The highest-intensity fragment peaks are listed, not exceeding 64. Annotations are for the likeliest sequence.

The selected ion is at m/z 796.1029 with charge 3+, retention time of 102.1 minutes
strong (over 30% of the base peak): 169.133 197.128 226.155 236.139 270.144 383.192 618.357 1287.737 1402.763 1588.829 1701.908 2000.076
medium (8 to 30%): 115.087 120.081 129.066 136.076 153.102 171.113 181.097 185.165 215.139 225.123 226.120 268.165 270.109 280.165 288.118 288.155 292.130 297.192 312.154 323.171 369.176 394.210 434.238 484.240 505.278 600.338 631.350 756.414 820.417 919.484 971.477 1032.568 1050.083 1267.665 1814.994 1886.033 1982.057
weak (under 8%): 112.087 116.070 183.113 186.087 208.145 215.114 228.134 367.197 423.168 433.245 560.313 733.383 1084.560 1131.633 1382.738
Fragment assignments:
mz,ion
112.087,Imm-R-17
129.066,int. AG
171.113,int. LG
186.087,int. NA
270.144,b3-18
288.155,b3
367.197,y7^2
434.238,y4
484.240,b5-17
505.278,y5
618.357,y6
733.383,y7
820.417,y8
919.484,y9
1032.568,y10
1050.083,y20^2
1131.633,y11
1287.737,y12
1402.763,y13
1588.829,y15
1701.908,y16
1814.994,y17
1886.033,y18
1982.057,y19-18
2000.076,y19
Suggested sequence: SSLVNALLGEDRVIVSDLAGTTR (prob. 99%)
Calculated monoisotopic mass: 2385.2864 Da
Precursor mass error: +0.2 ppm
Species: Priestia megaterium
Observed mass: 2385.287 Da

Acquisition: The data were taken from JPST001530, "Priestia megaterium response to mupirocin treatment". The sample originates from Priestia megaterium NBRC 15308 = ATCC 14581. Sample details: strain: NBRC 15308 (ATCC 14581). Proteolytic enzyme: trypsin. The experiment used Q Exactive as its mass spectrometer.